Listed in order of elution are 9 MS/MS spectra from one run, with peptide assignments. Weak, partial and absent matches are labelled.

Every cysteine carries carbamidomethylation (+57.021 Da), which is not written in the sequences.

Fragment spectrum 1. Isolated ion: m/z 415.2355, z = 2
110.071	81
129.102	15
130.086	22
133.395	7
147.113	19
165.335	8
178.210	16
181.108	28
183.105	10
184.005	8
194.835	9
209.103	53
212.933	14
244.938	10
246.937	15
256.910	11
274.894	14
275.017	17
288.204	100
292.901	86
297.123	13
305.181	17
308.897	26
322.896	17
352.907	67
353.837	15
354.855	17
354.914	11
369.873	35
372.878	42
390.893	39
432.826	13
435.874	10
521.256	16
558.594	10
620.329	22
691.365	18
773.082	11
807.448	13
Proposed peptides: unassigned

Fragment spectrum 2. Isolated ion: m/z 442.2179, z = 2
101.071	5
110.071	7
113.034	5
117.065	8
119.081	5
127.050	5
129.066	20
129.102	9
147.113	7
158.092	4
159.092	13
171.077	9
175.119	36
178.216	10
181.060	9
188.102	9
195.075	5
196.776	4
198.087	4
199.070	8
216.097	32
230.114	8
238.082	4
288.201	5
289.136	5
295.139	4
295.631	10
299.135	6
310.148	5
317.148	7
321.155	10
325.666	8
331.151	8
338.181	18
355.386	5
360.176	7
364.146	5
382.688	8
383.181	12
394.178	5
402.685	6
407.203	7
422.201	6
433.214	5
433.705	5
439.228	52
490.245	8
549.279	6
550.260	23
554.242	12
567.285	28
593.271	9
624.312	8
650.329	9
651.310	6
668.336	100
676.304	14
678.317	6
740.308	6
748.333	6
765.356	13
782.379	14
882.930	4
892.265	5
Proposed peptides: no peptide assigned

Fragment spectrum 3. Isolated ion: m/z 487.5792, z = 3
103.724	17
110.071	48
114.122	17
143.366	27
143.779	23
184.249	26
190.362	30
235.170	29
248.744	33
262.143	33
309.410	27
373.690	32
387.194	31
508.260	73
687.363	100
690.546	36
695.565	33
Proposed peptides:
1) DRVHHEPQLSDK (40%)
Ions assigned:
imm H	110.071
y(2)+	262.143
b(4)+	508.260
y(6)+	687.363

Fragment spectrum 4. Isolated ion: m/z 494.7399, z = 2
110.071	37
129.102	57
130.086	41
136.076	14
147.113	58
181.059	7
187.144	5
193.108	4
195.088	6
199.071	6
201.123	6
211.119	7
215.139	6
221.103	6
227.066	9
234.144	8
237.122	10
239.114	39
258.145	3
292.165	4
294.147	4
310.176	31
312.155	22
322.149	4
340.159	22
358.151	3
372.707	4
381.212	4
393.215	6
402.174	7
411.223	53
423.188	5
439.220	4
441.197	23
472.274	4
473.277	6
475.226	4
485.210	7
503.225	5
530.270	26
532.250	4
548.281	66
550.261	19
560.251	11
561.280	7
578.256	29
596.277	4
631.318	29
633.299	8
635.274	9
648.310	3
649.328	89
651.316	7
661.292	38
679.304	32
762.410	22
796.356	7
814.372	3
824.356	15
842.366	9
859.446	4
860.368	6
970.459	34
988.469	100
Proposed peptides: no confident match

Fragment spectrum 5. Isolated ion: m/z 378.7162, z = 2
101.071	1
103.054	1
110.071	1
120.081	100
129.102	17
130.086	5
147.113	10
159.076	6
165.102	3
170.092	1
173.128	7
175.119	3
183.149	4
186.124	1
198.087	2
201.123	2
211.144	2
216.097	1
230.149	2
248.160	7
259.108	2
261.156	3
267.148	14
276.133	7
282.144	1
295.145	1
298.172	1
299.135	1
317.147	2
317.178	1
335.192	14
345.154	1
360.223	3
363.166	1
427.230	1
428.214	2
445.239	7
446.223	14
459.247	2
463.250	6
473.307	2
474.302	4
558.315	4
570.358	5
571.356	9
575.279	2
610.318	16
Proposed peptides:
1) DAPIVNK (80%)
Ions assigned:
y(1)-H2O+	129.102
y(1)-NH3+	130.086
y(1)+	147.113
a(2)+	159.076
y(2)+	261.156
y(3)+	360.223
y(4)+	473.307
y(5)+	570.358
b(6)+	610.318

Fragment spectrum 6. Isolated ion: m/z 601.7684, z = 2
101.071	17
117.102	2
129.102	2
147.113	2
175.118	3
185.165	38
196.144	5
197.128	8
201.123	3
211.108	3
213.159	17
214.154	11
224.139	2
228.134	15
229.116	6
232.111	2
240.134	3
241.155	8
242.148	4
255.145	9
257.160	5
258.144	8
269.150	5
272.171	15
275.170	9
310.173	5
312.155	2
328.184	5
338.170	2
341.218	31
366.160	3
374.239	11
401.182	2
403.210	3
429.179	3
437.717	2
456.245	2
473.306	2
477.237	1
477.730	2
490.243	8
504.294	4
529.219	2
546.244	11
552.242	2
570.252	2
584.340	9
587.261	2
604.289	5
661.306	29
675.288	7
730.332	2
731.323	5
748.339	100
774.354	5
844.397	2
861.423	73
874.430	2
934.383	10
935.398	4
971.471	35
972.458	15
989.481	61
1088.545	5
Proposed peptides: unknown

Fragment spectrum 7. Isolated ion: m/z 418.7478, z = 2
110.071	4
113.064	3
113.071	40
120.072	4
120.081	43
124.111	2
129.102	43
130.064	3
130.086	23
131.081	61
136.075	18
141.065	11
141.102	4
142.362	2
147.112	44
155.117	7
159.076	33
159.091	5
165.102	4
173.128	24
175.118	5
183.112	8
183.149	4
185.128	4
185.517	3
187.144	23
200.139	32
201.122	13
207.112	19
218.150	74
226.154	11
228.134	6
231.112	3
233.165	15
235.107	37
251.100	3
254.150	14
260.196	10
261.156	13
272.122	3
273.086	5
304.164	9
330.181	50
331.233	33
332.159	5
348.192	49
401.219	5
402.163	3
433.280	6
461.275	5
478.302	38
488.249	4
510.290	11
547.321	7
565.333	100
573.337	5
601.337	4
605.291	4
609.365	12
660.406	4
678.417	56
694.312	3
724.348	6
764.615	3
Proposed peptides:
1) GTLSFIAK (98%)
PTMs: none
Matched intensity: 72%
Ions assigned:
imm F	120.081
y(1)-H2O+	129.102
y(1)-NH3+	130.086
a(2)+	131.081
b(2)-H2O+	141.065
y(1)+	147.112
b(2)+	159.076
internal-IA	185.128
y(2)-H2O+	200.139
y(2)-NH3+	201.122
internal-SF-CO	207.112
y(2)+	218.150
internal-SF	235.107
b(3)-H2O+	254.150
internal-LSF-H2O	330.181
y(3)+	331.233
internal-LSF	348.192
y(4)-NH3+	461.275
y(4)+	478.302
b(5)-H2O+	488.249
y(5)-H2O+	547.321
y(5)+	565.333
b(6)-H2O+	601.337
y(6)-H2O+	660.406
y(6)+	678.417

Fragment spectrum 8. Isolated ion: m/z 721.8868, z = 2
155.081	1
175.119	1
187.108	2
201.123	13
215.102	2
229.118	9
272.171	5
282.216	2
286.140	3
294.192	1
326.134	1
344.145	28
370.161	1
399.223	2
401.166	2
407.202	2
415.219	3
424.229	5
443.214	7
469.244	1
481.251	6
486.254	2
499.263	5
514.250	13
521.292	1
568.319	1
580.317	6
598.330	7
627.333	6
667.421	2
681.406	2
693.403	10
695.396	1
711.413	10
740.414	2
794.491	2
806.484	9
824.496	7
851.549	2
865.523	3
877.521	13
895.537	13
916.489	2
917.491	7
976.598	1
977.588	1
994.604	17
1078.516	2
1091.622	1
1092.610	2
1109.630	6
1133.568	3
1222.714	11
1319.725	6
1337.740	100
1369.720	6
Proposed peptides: no peptide assigned

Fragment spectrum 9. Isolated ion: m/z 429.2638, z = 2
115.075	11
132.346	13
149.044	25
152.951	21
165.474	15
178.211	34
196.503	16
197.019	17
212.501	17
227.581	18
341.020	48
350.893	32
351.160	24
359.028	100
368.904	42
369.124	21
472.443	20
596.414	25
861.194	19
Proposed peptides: no peptide assigned

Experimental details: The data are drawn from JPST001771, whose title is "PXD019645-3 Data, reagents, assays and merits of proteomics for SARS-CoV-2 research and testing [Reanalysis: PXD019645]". Cleavage enzyme: trypsin. Instrument used: Orbitrap Fusion Lumos.